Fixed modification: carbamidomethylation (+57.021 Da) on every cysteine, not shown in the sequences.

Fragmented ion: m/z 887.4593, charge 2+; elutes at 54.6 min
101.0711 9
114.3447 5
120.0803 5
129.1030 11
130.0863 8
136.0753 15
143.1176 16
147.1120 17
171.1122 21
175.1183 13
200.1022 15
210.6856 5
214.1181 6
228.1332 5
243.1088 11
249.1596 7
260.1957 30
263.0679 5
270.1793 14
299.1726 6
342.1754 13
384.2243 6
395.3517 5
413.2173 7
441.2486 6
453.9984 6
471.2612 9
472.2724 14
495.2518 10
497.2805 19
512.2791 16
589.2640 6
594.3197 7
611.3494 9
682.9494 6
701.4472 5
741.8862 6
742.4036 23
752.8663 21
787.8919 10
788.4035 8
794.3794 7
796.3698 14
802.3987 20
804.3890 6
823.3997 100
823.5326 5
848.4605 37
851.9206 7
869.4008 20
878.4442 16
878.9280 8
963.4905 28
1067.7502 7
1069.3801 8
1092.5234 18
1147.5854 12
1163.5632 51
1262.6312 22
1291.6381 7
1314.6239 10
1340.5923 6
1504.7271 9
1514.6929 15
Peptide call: AVVNQVAEN(+0.98)GYRPDLK - 99%
Modified residues: deamidation on N9 | Formula: C77H124N22O26 | Theoretical neutral mass: 1772.9057 Da | Precursor error: -0.9 ppm | Intensity explained: 56% | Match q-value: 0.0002 | Order not fixed by the main ion series: A1-V2, G10-R12, P13-D14
Interpreted peaks: 101.0711 Q immonium, 129.1030 y1-H2O+, 130.0863 y1-NH3+, 136.0753 Y immonium, 143.1176 a2+, 147.1120 y1+, 171.1122 b2+, 214.1181 internal VN, 228.1332 internal QV, 243.1088 internal NQ, 260.1957 y2+, 270.1793 b3+, 299.1726 internal QVA, 342.1754 internal VNQ, 384.2243 b4+, 472.2724 y4+, 495.2518 b5-NH3+, 512.2791 b5+, 594.3197 b6-NH3+, 611.3494 b6+, 752.8663 y13++, 802.3987 y14++, 848.4605 y7+, 878.4442 precursor-H2O++, 878.9280 precursor-NH3++, 963.4905 y8+, 1092.5234 y9+, 1163.5632 y10+, 1262.6312 y11+, 1504.7271 y13+, 1514.6929 b14+

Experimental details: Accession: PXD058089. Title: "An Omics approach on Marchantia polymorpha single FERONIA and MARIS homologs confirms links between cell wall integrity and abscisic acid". The sample is from Marchantia polymorpha. The sample: run type: fraction series; material: thallus with rhizoids; pooled conditions: Tak-1, Tak-2, Mpfer-1, Mpmri-1; extract: strong cation exchange fractionation; fraction: SCX fraction 5. Proteins were digested with trypsin. Spectra were acquired by HCD fragmentation; the instrument was Q Exactive Plus.